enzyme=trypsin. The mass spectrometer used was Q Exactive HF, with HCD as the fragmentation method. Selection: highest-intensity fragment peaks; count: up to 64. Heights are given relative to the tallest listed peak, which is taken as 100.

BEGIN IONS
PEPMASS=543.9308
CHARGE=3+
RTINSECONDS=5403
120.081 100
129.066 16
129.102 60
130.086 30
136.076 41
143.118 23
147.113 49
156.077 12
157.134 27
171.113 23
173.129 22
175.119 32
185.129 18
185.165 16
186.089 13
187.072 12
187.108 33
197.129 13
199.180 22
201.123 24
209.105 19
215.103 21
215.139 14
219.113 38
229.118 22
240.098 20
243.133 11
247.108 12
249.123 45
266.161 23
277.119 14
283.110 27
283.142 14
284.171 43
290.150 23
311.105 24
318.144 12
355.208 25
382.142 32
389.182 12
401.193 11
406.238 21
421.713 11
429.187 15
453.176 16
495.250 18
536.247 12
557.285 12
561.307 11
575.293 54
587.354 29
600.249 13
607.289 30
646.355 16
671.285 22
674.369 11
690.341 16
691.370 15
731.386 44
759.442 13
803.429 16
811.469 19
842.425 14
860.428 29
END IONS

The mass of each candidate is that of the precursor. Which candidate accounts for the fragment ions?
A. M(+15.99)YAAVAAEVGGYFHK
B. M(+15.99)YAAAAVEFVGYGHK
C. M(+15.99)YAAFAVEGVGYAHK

Answer C: M(+15.99)YAAFAVEGVGYAHK. Number of matched b and y ions: 5 for A, 5 for B and 12 for C.

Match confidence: almost certain, 99%
Interpreted peaks: {"147.113": "y1", "284.171": "y2", "355.208": "y3", "575.293": "y5", "674.369": "y6", "731.386": "y7", "860.428": "y8", "311.105": "b2", "382.142": "b3", "453.176": "b4", "600.249": "b5", "671.285": "b6", "129.102": "y1-H2O", "130.086": "y1-NH3", "266.161": "y2-H2O", "421.713": "y8-H2O++", "247.108": "b2-CH4SO", "318.144": "b3-CH4SO", "389.182": "b4-CH4SO", "536.247": "b5-CH4SO", "607.289": "b6-CH4SO", "283.110": "a2", "290.150": "int(AAF)", "429.187": "int(GYAH)", "120.081": "immonium F", "136.076": "immonium Y"}